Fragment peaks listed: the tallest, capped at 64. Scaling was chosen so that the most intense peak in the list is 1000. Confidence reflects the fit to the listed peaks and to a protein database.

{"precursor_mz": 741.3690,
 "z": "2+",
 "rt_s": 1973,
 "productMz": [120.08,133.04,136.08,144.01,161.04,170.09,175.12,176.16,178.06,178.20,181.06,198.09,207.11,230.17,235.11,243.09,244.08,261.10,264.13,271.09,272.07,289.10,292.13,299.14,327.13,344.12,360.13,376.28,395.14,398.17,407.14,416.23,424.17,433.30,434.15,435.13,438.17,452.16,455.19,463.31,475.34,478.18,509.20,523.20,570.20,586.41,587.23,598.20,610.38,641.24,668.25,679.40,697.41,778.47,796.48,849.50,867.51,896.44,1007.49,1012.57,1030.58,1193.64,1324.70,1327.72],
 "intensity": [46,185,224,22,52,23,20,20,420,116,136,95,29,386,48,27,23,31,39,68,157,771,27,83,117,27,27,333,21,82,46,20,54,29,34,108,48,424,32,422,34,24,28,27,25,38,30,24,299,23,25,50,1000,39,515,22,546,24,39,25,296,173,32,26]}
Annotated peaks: y1 +K(tmt) = 376.28 | y2 +S = 463.31 | y3 +F = 610.38 | y4 +S = 697.41 | y5 +V = 796.48 | y6 +A = 867.51 | y7 +Y = 1030.58 | y8 +Y = 1193.64 | b2 +C(cam)Q = 289.10 | b3 +Y = 452.16 | y4-H2O = 679.40 | y5-H2O = 778.47 | y6-H2O = 849.50 | y7-H2O = 1012.57 | b2-H2O = 271.09 | b2-NH3 = 272.07 | b3-H2O = 434.15 | b3-NH3 = 435.13 | b4-NH3 = 598.20 | b5-H2O = 668.25 | a1 = 133.04 | a2 = 261.10 | a3 = 424.17 | int(YA-CO) = 207.11 | int(YA) = 235.11 | int(QY-CO) = 264.13 | int(QY) = 292.13 | int(YY-CO) = 299.14 | int(YY) = 327.13 | int(YYA) = 398.17 | int(QYY) = 455.19 | imm. F = 120.08 | imm. Y = 136.08 | tag ion = 230.17
Best match: C(cam)QYYAVSFSK(tmt)
Probability: 99%
Chemical formula: C65[13C]4H101N14[15N]O19S
Calculated mass: 1480.7223 Da
Explained intensity: 82%
Cleavages seen: 8 of 9
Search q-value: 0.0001
Taxon: Mus musculus
Order not fixed by the main ion series: C1-Q2

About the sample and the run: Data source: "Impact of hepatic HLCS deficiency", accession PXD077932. Source species: Mus musculus. Recorded for this sample: run type: fraction series; material: liver; genotype: Hlcs floxed; time: 24 h fasted; tmt mix: eGFP-injected control and iCre-injected Hlcs liver knockout; fraction: 1. Cleavage enzyme: trypsin. Fragmentation was carried out by HCD, with Orbitrap Fusion Lumos as the instrument.